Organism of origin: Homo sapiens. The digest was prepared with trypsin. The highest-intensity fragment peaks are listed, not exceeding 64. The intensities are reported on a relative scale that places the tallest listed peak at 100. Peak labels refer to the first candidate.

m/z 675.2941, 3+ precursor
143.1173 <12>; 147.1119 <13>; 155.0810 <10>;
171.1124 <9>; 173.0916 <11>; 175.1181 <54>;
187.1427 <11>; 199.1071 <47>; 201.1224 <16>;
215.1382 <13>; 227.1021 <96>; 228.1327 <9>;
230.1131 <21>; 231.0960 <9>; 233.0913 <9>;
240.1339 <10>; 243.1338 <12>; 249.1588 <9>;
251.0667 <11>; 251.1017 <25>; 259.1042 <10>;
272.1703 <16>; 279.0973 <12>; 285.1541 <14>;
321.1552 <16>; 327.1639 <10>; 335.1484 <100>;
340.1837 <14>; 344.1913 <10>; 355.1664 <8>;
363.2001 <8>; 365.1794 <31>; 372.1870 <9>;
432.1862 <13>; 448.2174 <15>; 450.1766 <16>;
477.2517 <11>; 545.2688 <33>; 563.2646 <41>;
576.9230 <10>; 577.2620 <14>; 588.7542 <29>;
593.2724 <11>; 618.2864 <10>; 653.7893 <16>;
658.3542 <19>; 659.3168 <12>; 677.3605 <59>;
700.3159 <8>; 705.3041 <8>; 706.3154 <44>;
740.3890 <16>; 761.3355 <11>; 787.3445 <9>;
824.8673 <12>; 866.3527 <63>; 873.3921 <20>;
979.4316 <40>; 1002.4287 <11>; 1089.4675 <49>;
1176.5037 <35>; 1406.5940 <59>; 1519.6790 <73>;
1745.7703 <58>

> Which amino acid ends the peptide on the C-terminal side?
The residue is arginine (R).

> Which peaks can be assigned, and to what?
175.1181 is y1, 335.1484 is y2, 450.1766 is y3, 563.2646 is y4, 700.3159 is y5, 787.3445 is y6, 1002.4287 is y9, 1089.4675 is y10, 1176.5037 is y11, 588.7542 is y11^2, 1406.5940 is y13, 1519.6790 is y14, 824.8673 is y15^2, 1745.7703 is y16, 873.3921 is y16^2, 279.0973 is b2, 618.2864 is b5, 251.1017 is a2, 187.1427 is internal LT-28, 199.1071 is internal PE-28, 215.1382 is internal LT, 227.1021 is internal PE, 231.0960 is internal TE, 243.1338 is internal EL, 340.1837 is internal PEL

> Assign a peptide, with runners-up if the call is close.
YDPELTESSGSASHIDC[Carbamidomethyl]R (very strong)

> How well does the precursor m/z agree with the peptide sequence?
m/z (calc) = 675.2936; error = +0.8 ppm.

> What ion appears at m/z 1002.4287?
The ion at m/z 1002.4287 is y9, corresponding to the last 9 residues (GSASHIDCR), charge 1+.

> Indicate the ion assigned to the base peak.
The signal at m/z 335.1484 is annotated y2: the last 2 residues (CR), charge 1+.

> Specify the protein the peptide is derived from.
Complement component C9 (C9, P02748), residues 27 to 44.